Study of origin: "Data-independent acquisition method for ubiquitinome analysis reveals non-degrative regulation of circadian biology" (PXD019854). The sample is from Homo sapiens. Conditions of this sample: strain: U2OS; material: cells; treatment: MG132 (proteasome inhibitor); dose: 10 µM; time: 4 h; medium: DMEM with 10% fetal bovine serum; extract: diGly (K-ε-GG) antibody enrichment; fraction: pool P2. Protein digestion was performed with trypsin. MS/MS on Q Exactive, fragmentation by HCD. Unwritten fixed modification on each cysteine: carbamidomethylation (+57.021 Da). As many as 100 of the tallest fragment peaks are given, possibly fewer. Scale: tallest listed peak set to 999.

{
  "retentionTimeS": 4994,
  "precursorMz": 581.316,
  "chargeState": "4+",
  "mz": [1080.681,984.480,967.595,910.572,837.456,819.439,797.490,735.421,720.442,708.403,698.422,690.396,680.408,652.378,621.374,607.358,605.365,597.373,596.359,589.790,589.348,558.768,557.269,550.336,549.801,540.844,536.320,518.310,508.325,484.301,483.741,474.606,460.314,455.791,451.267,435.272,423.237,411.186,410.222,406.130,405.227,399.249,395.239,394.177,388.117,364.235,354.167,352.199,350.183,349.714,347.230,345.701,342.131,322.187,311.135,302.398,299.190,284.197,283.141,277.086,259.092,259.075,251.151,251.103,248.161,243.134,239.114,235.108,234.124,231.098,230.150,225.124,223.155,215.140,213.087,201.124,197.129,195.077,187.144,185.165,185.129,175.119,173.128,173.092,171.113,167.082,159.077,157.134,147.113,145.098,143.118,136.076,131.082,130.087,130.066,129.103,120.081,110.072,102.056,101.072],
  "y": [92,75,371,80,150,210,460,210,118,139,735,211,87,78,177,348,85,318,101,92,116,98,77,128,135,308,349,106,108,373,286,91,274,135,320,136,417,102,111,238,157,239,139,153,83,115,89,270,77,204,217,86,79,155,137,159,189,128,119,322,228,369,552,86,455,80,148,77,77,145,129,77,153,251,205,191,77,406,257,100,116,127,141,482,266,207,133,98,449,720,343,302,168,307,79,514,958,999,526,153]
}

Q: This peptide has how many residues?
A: Its length is 21 residues.

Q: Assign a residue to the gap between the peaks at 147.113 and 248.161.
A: Delta = 101.048; match: threonine (T) (residue mass 101.048).

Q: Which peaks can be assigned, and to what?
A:
y1 +K 147.113
y2 +T 248.161
y3 +V 347.230
y4 +L 460.314
y5 +H 597.373
y5^2 299.190
y6 +T 698.422
y6^2 349.714
y7 +V 797.490
y7^2 399.249
y8 +L 910.572
y8^2 455.791
y9 +G 967.595
y9^2 484.301
y10 +L 1080.681
y10^2 540.844
y11^2 +E 605.365
b2 +TA 173.092
b4 +LH 423.237
b5 +L 536.320
b6 +A 607.358
b7 +T 708.403
b8 +E 837.456
b9 +M[Oxidation] 984.480
b10^2 +E 557.269
y1-18 129.103
y1-17 130.087
y2-18 230.150
y6-18 680.408
y11-18^2 596.359
b4-18 405.227
b5-18 518.310
b6-18 589.348
b7-18 690.396
b7-18^2 345.701
b8-18 819.439
b8-18^2 410.222
b9-18^2 483.741
a2 145.098
a4 395.239
a5 508.325
LG-28 internal 143.118
AL-28 internal 157.134
LG internal 171.113
VT-28 internal 173.128
AL internal 185.129
VT internal 201.124
TE-18 internal 213.087
EL-28 internal 215.140
LH-28 internal 223.155
EL-18 internal 225.124
TE internal 231.098
TH internal 239.114
EL internal 243.134
LH internal 251.151
EM[Oxidation]-18 internal 259.075
EE internal 259.092
EM[Oxidation] internal 277.086
LGL internal 284.197
ALH internal 322.187
THL internal 352.199
LHL internal 364.235
EM[Oxidation]E-18 internal 388.117
EM[Oxidation]E internal 406.130
ALHL internal 435.272
LVTH internal 451.267
Imm-E 102.056
Imm-H 110.072

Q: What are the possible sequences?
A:
1) TALHLATEM[Oxidation]EELGLVTHLVTK [very strong]